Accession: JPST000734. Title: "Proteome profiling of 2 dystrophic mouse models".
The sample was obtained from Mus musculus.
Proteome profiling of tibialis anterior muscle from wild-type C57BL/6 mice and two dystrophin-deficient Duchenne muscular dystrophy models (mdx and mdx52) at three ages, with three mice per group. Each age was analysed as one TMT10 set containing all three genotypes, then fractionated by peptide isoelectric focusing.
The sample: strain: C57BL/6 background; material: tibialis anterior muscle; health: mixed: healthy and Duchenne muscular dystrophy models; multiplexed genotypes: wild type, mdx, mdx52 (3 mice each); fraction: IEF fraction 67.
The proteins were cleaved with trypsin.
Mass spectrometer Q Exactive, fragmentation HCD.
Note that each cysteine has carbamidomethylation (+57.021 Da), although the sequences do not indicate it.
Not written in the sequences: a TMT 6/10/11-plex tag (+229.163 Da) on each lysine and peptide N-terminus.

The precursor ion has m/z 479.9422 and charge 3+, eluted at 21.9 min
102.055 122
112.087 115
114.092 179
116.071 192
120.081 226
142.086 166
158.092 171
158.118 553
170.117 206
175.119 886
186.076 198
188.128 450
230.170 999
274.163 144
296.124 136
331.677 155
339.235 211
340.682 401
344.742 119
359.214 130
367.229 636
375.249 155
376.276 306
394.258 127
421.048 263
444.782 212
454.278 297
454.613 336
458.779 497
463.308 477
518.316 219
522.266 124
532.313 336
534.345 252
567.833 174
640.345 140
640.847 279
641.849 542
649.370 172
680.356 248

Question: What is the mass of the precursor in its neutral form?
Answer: 1436.805 Da, which is the difference m/z − 1.00728 multiplied by 3.

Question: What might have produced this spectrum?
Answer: EKAESM[+15.9949]LR (fairly high)

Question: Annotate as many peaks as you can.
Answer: {"y1": 175.119, "y4": 522.266, "b1": 359.214, "b3^2": 394.258, "b4^2": 458.779, "y1-17": 158.092, "imm. E": 102.055, "imm. R-17": 112.087, "cleaved tag": 230.170}

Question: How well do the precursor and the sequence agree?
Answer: That is an error of -1.1 ppm, since the calculated m/z is 479.9427.

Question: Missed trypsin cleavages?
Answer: 1, on the C-terminal side of K2.